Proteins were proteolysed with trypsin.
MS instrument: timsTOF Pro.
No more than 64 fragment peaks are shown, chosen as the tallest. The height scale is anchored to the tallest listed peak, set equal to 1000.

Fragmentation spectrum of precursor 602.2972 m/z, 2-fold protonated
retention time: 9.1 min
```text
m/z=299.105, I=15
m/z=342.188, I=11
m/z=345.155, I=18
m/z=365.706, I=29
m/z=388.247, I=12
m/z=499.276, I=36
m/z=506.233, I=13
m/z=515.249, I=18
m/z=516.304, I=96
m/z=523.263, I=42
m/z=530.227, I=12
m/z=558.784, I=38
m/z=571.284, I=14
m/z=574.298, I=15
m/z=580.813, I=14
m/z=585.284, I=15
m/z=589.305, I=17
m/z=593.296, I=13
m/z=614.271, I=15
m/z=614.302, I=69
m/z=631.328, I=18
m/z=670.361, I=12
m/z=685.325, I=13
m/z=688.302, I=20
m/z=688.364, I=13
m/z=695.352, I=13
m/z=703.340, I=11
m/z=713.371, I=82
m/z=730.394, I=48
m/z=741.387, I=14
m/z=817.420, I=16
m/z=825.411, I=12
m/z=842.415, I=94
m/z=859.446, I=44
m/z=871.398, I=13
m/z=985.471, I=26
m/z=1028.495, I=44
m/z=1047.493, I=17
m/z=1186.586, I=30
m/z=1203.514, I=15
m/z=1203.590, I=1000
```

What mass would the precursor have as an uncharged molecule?
1202.580 Da, where the mass equals 2 times (m/z − 1.00728).

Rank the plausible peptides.
1) SAWEVDQGRR | high

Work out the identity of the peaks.
y3	388.247
y4	516.304
y5	631.328
y6	730.394
y6++	365.706
y7	859.446
y8++	523.263
y9++	558.784
b3	345.155
b6	688.302
b9++	515.249
y4-NH3	499.276
y5-NH3	614.302
y6-NH3	713.371
y7-NH3	842.415
y8-NH3	1028.495
b9-H2O++	506.233
prec-H2O++	593.296
prec	1203.590
int. QGR	342.188
int. WEVD	530.227

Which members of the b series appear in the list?
b3, b6 and b9.

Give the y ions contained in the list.
y3, y4, y5, y6, y7, y8 and y9.